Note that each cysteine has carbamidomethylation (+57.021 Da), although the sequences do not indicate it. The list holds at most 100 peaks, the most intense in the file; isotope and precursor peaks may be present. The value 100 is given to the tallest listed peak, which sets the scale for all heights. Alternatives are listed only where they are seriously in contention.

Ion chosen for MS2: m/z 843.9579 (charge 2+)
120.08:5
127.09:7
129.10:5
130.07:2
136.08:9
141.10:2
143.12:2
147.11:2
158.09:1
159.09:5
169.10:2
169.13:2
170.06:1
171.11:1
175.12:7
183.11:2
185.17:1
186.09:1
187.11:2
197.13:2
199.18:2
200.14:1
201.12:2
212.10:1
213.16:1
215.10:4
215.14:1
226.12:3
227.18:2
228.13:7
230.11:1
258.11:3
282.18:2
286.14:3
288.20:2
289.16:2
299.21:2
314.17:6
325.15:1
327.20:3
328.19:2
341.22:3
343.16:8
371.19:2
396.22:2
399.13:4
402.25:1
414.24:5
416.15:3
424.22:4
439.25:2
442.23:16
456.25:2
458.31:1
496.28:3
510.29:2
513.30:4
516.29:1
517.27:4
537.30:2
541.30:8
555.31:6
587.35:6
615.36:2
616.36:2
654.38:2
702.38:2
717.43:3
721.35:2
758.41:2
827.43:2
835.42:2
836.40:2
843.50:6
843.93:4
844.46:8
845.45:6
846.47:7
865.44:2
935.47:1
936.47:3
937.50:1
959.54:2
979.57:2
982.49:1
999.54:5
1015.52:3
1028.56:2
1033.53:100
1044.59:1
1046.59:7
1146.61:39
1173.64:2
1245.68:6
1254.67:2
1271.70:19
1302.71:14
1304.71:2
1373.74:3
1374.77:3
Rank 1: VDVAGVLPAYDEAVLR [almost certain]
Mods: none | Calculated monoisotopic mass: 1685.8988 Da | Bonds covered: 13 of 15 | Protein: N-acetylmuramate/N-acetylglucosamine kinase (amgK, Q9I5U1) | Protein positions: 135-150 | Protein's organism: Pseudomonas aeruginosa | Measured neutral mass: 1685.901 Da | Residues whose order the peaks leave open: V1-D2, A13-V14
Peak identities: immonium Y = 136.08, PA-CO internal = 141.10, VA-CO internal = 143.12, y1-NH3 = 158.09, PA internal = 169.10, VA internal = 171.11, y1 = 175.12, VL-CO internal = 185.17, a2 = 187.11, VL internal = 213.16, b2 = 215.10, VAG internal = 228.13, LPA internal = 282.18, DVA internal = 286.14, y2 = 288.20, b3 = 314.17, VAGV internal = 327.20, AGVL internal = 341.22, DVAG internal = 343.16, a5 = 414.24, b5-H2O = 424.22, b5 = 442.23, y4 = 458.31, a6 = 513.30, y9++ = 517.27, b6 = 541.30, y5 = 587.35, b7 = 654.38, y6 = 702.38, y7 = 865.44, y8 = 936.47, y9-H2O = 1015.52, y9 = 1033.53, y10 = 1146.61, y11 = 1245.68, y12 = 1302.71, y13 = 1373.74

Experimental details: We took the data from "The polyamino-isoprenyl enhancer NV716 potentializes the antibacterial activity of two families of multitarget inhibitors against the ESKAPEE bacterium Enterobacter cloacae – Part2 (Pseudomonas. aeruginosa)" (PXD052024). Species: Pseudomonas aeruginosa BWHPSA046. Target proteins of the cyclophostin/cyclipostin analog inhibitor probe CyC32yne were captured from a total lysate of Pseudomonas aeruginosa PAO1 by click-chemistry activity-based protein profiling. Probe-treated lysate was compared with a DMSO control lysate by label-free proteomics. Protease for the digest: trypsin. These spectra were measured on Q Exactive Plus. These are deconvoluted peaks, so an ion of higher charge, the precursor included, can appear at its 1+ m/z.